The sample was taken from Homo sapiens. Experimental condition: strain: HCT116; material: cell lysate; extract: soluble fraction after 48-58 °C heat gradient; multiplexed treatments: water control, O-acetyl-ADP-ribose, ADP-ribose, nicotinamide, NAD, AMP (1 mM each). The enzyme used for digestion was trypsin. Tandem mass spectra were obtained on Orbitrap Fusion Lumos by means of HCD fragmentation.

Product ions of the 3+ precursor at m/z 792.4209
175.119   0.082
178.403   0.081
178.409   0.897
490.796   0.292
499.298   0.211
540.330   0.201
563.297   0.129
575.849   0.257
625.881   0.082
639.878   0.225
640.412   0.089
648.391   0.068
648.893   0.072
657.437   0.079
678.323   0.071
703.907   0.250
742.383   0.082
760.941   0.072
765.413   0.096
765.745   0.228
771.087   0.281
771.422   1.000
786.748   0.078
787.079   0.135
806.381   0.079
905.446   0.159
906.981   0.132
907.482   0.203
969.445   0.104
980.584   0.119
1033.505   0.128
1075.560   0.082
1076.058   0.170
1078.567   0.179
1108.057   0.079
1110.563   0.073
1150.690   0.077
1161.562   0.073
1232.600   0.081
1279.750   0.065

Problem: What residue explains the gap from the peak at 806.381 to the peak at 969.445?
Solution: Observed 163.064, residue mass 163.063, matched to tyrosine (Y).

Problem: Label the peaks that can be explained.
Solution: y1 175.119, b6^2 490.796, y4-CH4SO 499.298, b7^2 540.330, y4 563.297, b8^2 575.849, b9^2 639.878, b3-NH3 640.412, b3 657.437, y5 678.323, b10^2 703.907, y6-CH4SO 742.383, precursor-CH4SO^3 771.087, precursor-NH3^3 786.748, precursor-NH3^3+i 787.079, y6 806.381, y7-CH4SO 905.446, b13^2 906.981, b13^2+i 907.482, y7 969.445, b6 980.584, y8-CH4SO 1033.505, b8 1150.690, y9-CH4SO 1161.562, y10-CH4SO 1232.600

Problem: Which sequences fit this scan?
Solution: (tmtpro)-RPVPPEVAQQYQDIM(ox)QR - 99%

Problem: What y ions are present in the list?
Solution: y1, y4, y5, y6 and y7.

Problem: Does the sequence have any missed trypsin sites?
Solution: Zero missed sites.

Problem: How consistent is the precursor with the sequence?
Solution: With a calculated m/z of 792.4202, the error comes to +0.9 ppm.

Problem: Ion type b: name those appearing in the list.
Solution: b3, b6, b7, b8, b9, b10 and b13.